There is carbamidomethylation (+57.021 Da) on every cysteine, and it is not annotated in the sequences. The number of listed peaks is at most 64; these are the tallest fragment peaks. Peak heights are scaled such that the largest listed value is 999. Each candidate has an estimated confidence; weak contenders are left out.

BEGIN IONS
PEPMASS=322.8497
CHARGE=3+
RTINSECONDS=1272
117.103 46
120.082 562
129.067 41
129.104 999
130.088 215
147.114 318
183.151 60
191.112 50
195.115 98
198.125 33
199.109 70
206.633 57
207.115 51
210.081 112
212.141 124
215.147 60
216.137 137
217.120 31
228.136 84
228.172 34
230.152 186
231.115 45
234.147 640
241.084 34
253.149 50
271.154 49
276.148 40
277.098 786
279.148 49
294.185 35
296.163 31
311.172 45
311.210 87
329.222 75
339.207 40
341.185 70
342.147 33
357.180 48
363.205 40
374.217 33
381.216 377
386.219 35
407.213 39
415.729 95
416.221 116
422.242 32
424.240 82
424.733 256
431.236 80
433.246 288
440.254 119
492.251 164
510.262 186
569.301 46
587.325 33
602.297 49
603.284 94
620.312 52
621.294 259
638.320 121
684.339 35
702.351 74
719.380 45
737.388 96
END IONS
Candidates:
1. TKVQEFSK | 99%
Modified residues: none
Formula: C43H71N11O14
Calculated mass: 965.5182 Da
Error: +9.4 ppm
Explained intensity: 68%
Bond coverage: 7 of 7
Source protein: Protein AKNAD1 (AKNAD1, Q5T1N1)
Peak identities: 129.104: y_1-H2O | 234.147: y_2 | 120.082: immonium F | 381.216: y_3 | 147.114: y_1 | 433.246: y_7++ | 621.294: y_5-NH3 | 424.733: y_7-NH3++ | 130.088: y_1-NH3 | 510.262: y_4 | 230.152: b_2 | 492.251: y_4-H2O | 216.137: y_2-H2O | 212.141: b_2-H2O | 638.320: y_5 | 440.254: b_4-NH3 | 737.388: y_6 | 311.210: b_3-H2O | 228.136: internal VQ | 424.240: y_7-H2O++ | 329.222: b_3 | 620.312: y_5-H2O | 191.112: y_3++ | 357.180: internal VQE | 569.301: b_5-NH3 | 719.380: y_6-H2O | 363.205: y_3-H2O | 228.172: internal KV | 217.120: y_2-NH3

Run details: The sample was taken from Homo sapiens. The protease used was trypsin. The fragmentation method was HCD.